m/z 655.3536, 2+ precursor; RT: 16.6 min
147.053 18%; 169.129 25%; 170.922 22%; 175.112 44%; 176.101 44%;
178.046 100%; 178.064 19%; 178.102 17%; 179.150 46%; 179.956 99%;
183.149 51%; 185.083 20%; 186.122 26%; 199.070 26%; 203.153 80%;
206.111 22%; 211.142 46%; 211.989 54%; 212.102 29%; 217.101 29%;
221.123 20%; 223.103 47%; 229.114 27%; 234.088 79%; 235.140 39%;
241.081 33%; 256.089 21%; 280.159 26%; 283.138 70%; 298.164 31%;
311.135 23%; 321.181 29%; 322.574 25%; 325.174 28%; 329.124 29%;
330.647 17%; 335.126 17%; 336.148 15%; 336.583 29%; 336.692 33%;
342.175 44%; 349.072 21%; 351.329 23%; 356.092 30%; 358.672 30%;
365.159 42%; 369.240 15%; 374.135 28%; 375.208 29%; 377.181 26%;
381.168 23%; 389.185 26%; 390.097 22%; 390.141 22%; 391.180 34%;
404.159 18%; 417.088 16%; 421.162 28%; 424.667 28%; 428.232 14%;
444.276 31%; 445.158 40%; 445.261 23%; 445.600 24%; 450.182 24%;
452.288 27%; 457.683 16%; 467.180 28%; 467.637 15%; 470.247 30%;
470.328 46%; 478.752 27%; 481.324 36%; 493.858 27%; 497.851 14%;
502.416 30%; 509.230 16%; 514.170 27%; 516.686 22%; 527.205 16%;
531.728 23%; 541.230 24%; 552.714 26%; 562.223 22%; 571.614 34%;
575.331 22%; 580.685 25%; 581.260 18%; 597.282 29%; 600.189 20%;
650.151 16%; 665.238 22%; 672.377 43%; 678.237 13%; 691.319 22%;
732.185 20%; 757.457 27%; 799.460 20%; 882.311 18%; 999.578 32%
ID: FYNQVSTPLLK - very likely
Calculated monoisotopic mass: 1308.7078 Da
Cleavages seen: 3 of 10
Protein match: Inter-alpha-trypsin inhibitor heavy chain 2 (ITIH2, A0A8V0XQ96)
Protein positions: 547-557
Observed mass: 1308.693 Da
Stretches of unproven order: F1-Y2, N3-Q4, V5-T7, P8-K11
Assigned peaks: 470.328 [y4]; 757.457 [y7]; 999.578 [y9]; 311.135 [b2]; 283.138 [a2]

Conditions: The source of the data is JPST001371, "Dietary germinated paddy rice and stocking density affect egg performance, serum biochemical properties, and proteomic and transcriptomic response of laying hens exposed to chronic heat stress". The biological material was derived from Gallus gallus. Laying hens under chronic cyclic heat stress were raised at low or high stocking density and fed diets with 0, 74 or 148 g/kg germinated paddy rice in a 2 × 3 factorial design. Serum was sampled at 0, 7 and 14 weeks and analysed by shotgun proteomics to find proteins responding to density and diet. Sample details: strain: Hy-line Brown; material: serum; heat stress: chronic cyclic 27-35 °C; method: nanoLC-MS/MS Q-TOF positive mode. The peptides result from digestion with trypsin.